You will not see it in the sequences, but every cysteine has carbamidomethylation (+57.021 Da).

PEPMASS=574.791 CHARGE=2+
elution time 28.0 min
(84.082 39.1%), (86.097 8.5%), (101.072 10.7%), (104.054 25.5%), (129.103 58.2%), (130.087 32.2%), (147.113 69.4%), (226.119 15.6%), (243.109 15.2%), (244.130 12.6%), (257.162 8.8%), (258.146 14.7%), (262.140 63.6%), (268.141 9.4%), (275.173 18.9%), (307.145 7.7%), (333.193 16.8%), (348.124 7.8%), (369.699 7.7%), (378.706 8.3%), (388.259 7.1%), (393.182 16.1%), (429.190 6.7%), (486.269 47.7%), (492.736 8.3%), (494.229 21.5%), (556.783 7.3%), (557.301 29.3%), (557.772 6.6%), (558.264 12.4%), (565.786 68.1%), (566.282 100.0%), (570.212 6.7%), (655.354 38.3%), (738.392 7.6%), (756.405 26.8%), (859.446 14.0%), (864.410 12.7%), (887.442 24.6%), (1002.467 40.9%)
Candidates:
- QRAGLETMDK - 99%
Mods: none
Calculated monoisotopic mass: 1147.5656 Da
Explained intensity: 77%
Bonds covered: 5 of 9
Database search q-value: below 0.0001
Protein's organism: Mus musculus
Marked peaks:
y(1)	147.11
y(2)	262.14
y(3)	393.18
y(4)	494.23
y(8)	864.41
b(6)	655.35
b(7)	756.41
b(7)(2+)	378.71
b(8)	887.44
b(9)	1002.47
y(1)-H2O	129.10
y(1)-NH3	130.09
y(2)-H2O	244.13
b(2)-NH3	268.14
b(7)-H2O	738.39
b(7)-H2O(2+)	369.70
b(9)-H2O(2+)	492.74
a(1)	101.07
a(8)	859.45
prec-H2O(2+)	565.79
prec-NH3(2+)	566.28
internal TMD	348.12
imm. K-NH3	84.08
imm. L/I	86.10
imm. M	104.05

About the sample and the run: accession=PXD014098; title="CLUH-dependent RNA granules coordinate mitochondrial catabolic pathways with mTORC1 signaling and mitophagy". Organism: Mus musculus. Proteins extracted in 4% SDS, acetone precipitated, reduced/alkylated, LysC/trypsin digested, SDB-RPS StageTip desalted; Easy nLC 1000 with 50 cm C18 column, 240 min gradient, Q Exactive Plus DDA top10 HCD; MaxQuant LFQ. Cleavage enzyme: trypsin. Fragment ions were generated by HCD.